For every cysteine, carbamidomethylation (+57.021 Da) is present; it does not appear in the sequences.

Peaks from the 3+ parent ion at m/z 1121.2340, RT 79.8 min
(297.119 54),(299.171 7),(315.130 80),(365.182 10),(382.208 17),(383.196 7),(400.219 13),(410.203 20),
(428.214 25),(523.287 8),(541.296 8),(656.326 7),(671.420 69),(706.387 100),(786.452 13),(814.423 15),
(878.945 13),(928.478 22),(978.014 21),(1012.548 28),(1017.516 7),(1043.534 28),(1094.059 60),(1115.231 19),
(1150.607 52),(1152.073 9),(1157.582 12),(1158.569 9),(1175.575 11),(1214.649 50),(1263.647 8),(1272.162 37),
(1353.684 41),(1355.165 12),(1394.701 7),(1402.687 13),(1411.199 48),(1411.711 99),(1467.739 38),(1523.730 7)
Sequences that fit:
#1 EGQILDYDKLTMVVETDGSVRPEDAVALAAR (99%)
Modifications: none | Chemical formula: C144H237N39O51S | Mass error: -2.1 ppm | Matched intensity: 92% | Bonds covered: 17 of 30 | Protein match: DNA-directed RNA polymerase subunit alpha (rpoA, N0BDG0) | Position in protein: 193-223 | Observed mass: 3360.680 Da | Residues whose order the peaks leave open: E1-Q3, T16-D17, G18-R21, P22-E23, A25-R31
What each peak is: 297.119 (b3-H2O), 299.171 (internal GQI), 315.130 (b3), 400.219 (a4), 410.203 (b4-H2O), 428.214 (b4), 523.287 (b5-H2O), 541.296 (b5), 656.326 (b6), 671.420 (y7), 706.387 (y14(2+)), 786.452 (y8), 814.423 (y16(2+)), 878.945 (y17(2+)), 928.478 (y18(2+)), 978.014 (y19(2+)), 1012.548 (y10), 1043.534 (y20(2+)), 1094.059 (y21(2+)), 1115.231 (parent-H2O(3+)), 1150.607 (y22(2+)), 1157.582 (b10-H2O), 1158.569 (b10-NH3), 1214.649 (y23(2+)), 1263.647 (y24-NH3(2+)), 1272.162 (y24(2+)), 1353.684 (y25(2+)), 1402.687 (y26-NH3(2+)), 1411.199 (y26(2+)), 1411.711 (y26(2+) M+1), 1467.739 (y27(2+))

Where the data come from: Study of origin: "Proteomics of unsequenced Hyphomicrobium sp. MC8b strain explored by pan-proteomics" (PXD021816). In terms of species, the sample is from Hyphomicrobium sp. MC8b. Digested with trypsin. MS instrument: Q Exactive HF.